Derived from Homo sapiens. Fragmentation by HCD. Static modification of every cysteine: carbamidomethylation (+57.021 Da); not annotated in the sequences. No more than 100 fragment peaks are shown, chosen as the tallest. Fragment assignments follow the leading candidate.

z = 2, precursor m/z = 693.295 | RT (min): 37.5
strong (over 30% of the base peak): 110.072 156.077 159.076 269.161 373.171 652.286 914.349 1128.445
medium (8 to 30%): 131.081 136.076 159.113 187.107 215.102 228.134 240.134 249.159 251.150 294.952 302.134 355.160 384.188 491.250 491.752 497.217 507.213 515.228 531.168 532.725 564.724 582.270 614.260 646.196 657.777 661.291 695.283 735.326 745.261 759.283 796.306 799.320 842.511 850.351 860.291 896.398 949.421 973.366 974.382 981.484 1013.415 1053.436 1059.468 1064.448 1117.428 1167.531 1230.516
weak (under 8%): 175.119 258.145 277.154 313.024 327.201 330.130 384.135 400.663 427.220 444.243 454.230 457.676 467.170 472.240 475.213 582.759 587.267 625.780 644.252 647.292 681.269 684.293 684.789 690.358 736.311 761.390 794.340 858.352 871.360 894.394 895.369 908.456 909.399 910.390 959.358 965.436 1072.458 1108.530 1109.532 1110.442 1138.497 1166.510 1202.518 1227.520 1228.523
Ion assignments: y1 = 156.077, y2 = 269.161, b4 = 373.171, y7 = 914.349, immonium H = 110.072, y9 = 1128.445, y5 = 652.286, b2 = 159.076, y9-CH4SO = 1064.448, b3-H2O = 240.134, y9++ = 564.724, b10 = 1117.428, y7-CH4SO = 850.351, y10++ = 614.260, parent-CH4SO++ = 661.291, y4 = 515.228, y8++ = 507.213, y8 = 1013.415, y6-CH4SO = 735.326, internal SVD = 302.134, y3 = 384.188, internal SV = 187.107, y6 = 799.320, b10-CH4SO = 1053.436, internal VD = 215.102, a2 = 131.081, y2-H2O = 251.150, y11++ = 657.777, b4-H2O = 355.160, y8-CH4SO = 949.421, internal DM[Oxidation]HM = 531.168, b11 = 1230.516, internal SV-CO = 159.113, y4-H2O = 497.217, y9-CH4SO++ = 532.725, parent-H2O++ isotope = 684.789, b11-CH4SO = 1166.510, internal HMD = 384.135, internal DVD = 330.130, parent-H2O++ = 684.293, y9-H2O = 1110.442, a5 = 444.243, b8 = 871.360, y11-CH4SO++ = 625.780, b5-H2O = 454.230, y10 isotope = 1228.523, b3 = 258.145, b5 = 472.240, a11 = 1202.518, y7++ = 457.676, y10 = 1227.520, b6 = 587.267, y8-CH4SO++ = 475.213
Ranking:
#1 ASVDVDM[Oxidation]HMDLH: 99%
Theoretical neutral mass: 1384.5751 Da
Share of listed intensity explained: 72%
Bond coverage: 11 of 11
Protein match: Beta,beta-carotene 15,15'-dioxygenase (BCO1, Q9HAY6)
Protein positions: 503-514
Measured neutral mass: 1384.575 Da
Residues whose order the peaks leave open: none